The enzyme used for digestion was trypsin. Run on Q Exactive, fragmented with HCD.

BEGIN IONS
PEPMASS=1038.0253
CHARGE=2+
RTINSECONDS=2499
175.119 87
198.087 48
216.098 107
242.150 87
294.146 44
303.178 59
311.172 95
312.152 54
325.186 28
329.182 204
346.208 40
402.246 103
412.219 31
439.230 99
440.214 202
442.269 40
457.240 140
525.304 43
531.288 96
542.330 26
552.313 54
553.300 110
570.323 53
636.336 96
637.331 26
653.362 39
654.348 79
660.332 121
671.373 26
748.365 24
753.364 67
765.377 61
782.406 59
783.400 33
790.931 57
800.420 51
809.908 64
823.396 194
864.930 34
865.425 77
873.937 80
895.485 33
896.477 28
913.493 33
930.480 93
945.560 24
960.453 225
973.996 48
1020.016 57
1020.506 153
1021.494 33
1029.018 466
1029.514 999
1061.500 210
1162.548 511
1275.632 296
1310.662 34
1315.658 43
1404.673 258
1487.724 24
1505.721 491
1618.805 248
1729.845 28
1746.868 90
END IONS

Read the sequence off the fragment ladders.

Given a precursor m/z of 1038.0253 and a charge of 2+, the neutral mass equals 2074.036 Da.

Reading the y ions from the C-terminus, with water plus a proton (19.018) as the start:
y1 175.119: +156.101 = R
y2 303.178: +128.059 = Q
y3 402.246: +99.068 = V
y4 531.288: +129.042 = E
y5 660.332: +129.044 = E
y6 823.396: +163.064 = Y
y7 960.453: +137.057 = H
y8 1061.500: +101.047 = T
y9 1162.548: +101.048 = T
y10 1275.632: +113.084 = L/I
y11 1404.673: +129.041 = E
y12 1505.721: +101.048 = T
y13 1618.805: +113.084 = L/I
y14 1746.868: +128.063 = Q
The whole peptide (MH+) lies 328.18 above the last y ion, matching a gap (residues unknown)

From the N-terminus, the b series, with one proton (1.007) as its origin:
b2 216.098: +215.091 = perhaps N + T, or Q + S (order unknown)
b3 329.182: +113.084 = L/I
b4 457.240: +128.058 = Q
b5 570.323: +113.083 = L/I
b6 671.373: +101.050 = T
b7 800.420: +129.047 = E
b8 913.493: +113.073 = L/I

What the steps support is [215.091]LQLTELTTHYEEVQR; they leave the rest open. I and L are not distinguished.

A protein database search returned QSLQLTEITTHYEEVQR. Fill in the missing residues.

QS weighs 215.091, for the gap of 215.091.
Calculated mass 2074.033 Da; observed 2074.036 Da.

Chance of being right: 0.99
Fragment annotation: {"y1+": 175.12, "b2-H2O+": 198.09, "b2+": 216.10, "internal LQ": 242.15, "y2+": 303.18, "b3-H2O+": 311.17, "b3-NH3+": 312.15, "b3+": 329.18, "y3+": 402.25, "b4-H2O+": 439.23, "b4-NH3+": 440.21, "internal SLQL": 442.27, "b4+": 457.24, "y4+": 531.29, "a5+": 542.33, "b5-H2O+": 552.31, "b5-NH3+": 553.30, "b5+": 570.32, "b6-H2O+": 653.36, "b6-NH3+": 654.35, "y5+": 660.33, "b6+": 671.37, "y12++": 753.36, "b7-H2O+": 782.41, "b7+": 800.42, "y13++": 809.91, "y6+": 823.40, "y14-H2O++": 864.93, "y14-NH3++": 865.43, "y14++": 873.94, "b8-H2O+": 895.49, "b8-NH3+": 896.48, "b8+": 913.49, "y15++": 930.48, "y7+": 960.45, "y16++": 974.00, "precursor-H2O++": 1029.02, "precursor-NH3++": 1029.51, "y8+": 1061.50, "y9+": 1162.55, "y10+": 1275.63, "y11+": 1404.67, "y12-H2O+": 1487.72, "y12+": 1505.72, "y13+": 1618.81, "y14-NH3+": 1729.85, "y14+": 1746.87}